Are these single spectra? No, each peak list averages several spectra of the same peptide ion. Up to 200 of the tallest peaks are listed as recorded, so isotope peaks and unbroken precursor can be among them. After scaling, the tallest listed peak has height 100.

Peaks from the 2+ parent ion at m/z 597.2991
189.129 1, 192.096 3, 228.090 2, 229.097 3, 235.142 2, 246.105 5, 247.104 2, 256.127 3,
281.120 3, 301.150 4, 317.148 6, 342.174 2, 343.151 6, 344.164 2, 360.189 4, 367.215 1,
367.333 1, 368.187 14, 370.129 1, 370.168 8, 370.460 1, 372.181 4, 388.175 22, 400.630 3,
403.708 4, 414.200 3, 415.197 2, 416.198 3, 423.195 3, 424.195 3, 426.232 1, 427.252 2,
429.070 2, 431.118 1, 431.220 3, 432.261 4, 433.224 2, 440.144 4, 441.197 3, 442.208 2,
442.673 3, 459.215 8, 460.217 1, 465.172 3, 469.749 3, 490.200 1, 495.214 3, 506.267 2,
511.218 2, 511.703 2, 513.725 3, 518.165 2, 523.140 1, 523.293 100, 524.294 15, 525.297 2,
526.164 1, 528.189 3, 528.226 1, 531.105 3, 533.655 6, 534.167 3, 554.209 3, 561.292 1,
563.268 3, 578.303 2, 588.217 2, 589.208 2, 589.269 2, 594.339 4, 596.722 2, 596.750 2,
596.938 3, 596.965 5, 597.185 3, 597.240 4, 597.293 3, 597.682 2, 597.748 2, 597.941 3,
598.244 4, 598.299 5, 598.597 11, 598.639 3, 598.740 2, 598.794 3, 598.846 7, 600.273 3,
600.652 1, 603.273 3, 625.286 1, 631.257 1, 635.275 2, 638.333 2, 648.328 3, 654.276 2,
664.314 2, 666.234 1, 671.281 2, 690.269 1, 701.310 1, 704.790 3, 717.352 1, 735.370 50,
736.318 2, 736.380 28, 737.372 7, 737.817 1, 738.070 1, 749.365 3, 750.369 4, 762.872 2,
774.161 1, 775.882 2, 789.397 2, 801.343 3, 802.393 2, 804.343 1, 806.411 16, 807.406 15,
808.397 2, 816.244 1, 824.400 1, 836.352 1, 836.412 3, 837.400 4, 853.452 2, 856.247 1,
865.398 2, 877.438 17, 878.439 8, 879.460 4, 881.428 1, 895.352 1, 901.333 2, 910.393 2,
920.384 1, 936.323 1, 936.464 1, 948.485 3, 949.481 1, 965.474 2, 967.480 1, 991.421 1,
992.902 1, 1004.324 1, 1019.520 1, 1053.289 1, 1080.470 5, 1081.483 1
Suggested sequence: SSAAAAPDPPPGR
Estimated confidence: 99%
Modifications: none; Molecular formula: C50H80N16O18; Theoretical neutral mass: 1192.5836 Da
Explained peaks:
ion	m/z
b3-H2O	228.090
b3	246.105
b3 iso1	247.104
SAAA internal	301.150
b4	317.148
a5	360.189
y7++	368.187
b5-H2O	370.168
b5	388.175
y8++	403.708
y4	426.232
a6	431.220
b6-H2O	441.197
b6	459.215
b6 iso1	460.217
y5-NH3	506.267
y5	523.293
y5 iso1	524.294
y5 iso2	525.297
precursor++	597.293
y6	638.333
b8	671.281
y7-H2O	717.352
y7	735.370
y7 iso1	736.380
y7 iso2	737.372
y8-NH3	789.397
y8	806.411
y8 iso1	807.406
y8 iso2	808.397
a10	837.400
b10	865.398
y9	877.438
y9 iso1	878.439
y10	948.485
y10 iso1	949.481
y11	1019.520

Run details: The sample comes from Zea mays. The technique used to fragment the peptides was CID.